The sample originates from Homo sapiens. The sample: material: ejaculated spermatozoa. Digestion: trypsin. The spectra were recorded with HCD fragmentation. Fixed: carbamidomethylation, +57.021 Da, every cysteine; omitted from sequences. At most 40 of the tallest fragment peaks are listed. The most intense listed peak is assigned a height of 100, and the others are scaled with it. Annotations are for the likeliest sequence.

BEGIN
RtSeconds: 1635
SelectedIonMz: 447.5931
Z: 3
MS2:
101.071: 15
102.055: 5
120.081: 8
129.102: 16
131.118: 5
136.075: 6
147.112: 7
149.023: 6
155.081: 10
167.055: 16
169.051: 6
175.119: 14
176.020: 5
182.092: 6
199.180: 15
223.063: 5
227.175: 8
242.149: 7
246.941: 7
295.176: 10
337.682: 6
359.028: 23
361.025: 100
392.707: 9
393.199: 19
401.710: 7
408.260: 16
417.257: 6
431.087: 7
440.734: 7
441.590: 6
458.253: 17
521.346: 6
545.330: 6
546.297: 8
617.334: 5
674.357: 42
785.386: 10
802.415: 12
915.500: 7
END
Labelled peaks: 101.071 is a(1) | 102.055 is immonium E | 175.119 is y(1) | 182.092 is b(2)-H2O | 199.180 is internal LI-CO | 227.175 is internal LI | 242.149 is internal LQ | 295.176 is b(3)-H2O | 337.682 is y(6)(2+) | 392.707 is y(7)-H2O(2+) | 393.199 is y(7)-NH3(2+) | 401.710 is y(7)(2+) | 408.260 is b(4)-H2O | 417.257 is y(3) | 441.590 is prec-H2O(3+) | 458.253 is y(8)(2+) | 521.346 is b(5)-H2O | 546.297 is y(4) | 617.334 is y(5) | 674.357 is y(6) | 785.386 is y(7)-NH3 | 802.415 is y(7) | 915.500 is y(8)
Possible sequences:
* QALILQGAENKR (secure)
Modified residues: none; Calculated mass: 1339.7572 Da; Stretches of unproven order: Q1-I4, N10-K11